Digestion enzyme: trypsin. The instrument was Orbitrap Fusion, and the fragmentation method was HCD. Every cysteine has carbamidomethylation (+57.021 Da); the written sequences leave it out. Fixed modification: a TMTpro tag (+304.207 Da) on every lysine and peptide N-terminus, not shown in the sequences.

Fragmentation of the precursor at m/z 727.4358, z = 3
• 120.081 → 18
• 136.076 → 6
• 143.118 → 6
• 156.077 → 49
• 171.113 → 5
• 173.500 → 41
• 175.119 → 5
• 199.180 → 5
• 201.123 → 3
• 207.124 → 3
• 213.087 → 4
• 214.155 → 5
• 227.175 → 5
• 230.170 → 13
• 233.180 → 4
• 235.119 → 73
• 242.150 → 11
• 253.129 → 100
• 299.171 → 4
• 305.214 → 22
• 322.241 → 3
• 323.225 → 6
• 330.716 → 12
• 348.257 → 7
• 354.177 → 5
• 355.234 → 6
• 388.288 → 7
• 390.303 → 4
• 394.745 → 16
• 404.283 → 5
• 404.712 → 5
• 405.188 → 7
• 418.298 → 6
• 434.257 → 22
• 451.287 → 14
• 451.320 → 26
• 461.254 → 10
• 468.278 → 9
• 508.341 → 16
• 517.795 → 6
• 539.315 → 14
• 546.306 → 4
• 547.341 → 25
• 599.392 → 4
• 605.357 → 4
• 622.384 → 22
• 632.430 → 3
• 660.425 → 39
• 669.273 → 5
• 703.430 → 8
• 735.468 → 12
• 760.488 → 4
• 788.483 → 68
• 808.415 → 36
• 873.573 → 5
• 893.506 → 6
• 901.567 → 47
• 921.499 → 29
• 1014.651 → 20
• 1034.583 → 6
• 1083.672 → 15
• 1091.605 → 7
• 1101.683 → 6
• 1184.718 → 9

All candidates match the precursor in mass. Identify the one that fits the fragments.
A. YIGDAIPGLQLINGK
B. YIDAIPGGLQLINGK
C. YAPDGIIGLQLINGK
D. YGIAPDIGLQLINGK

YAPDGIIGLQLINGK, choice C. Matching b and y ions: 7 for A, 7 for B, 10 for C and 8 for D.

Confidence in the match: very high, 99%
Assignments:
mz,ion
136.076,imm Y
305.214,cleaved tag
451.320,y1
468.278,b1
508.341,y2
539.315,b2
605.357,y3-NH3
622.384,y3
735.468,y4
808.415,b5
893.506,a6
921.499,b6
1034.583,b7
1091.605,b8